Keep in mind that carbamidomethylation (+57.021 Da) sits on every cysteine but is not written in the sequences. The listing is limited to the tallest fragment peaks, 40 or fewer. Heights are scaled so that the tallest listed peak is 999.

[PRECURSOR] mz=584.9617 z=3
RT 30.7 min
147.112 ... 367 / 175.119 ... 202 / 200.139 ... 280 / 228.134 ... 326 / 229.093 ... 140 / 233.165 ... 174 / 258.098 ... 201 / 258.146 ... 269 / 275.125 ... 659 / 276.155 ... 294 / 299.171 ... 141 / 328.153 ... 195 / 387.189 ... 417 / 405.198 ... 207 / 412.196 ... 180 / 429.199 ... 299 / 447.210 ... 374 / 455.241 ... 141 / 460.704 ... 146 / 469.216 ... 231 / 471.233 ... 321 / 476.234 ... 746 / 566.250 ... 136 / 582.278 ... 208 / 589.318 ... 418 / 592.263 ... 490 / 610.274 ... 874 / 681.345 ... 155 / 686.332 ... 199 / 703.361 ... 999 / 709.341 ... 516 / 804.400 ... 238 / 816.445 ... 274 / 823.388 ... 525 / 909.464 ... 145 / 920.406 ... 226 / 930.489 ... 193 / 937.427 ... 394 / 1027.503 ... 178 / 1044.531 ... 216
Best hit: HHATYVNNLNIAEEK [99%]
Mods: none; Molecular formula: C76H117N23O25; Calculated monoisotopic mass: 1751.8591 Da; Cleavages seen: 12 of 14; Measured neutral mass: 1751.863 Da
Assignments:
- y1, 147.11
- int. NL-CO, 200.14
- int. NL, 228.13
- int. NN, 229.09
- y2-H2O, 258.15
- b2, 275.13
- y2, 276.16
- int. NIA, 299.17
- b3-H2O, 328.15
- y3-H2O, 387.19
- y3, 405.20
- b7++, 412.20
- b4-H2O, 429.20
- b4, 447.21
- b8-NH3++, 460.70
- b8++, 469.22
- y4, 476.23
- a5, 582.28
- y5, 589.32
- b5-H2O, 592.26
- b5, 610.27
- a6, 681.35
- y6-NH3, 686.33
- y6, 703.36
- b6, 709.34
- y7, 816.45
- b7, 823.39
- b8-NH3, 920.41
- y8, 930.49
- b8, 937.43
- y9-NH3, 1027.50
- y9, 1044.53

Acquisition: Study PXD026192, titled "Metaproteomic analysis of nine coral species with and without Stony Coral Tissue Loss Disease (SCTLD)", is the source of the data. Sample details: organism: Dichocoenia stokesii; material: coral nubbin (tissue with skeleton). Digested with trypsin. Acquisition was done on Orbitrap Fusion Lumos.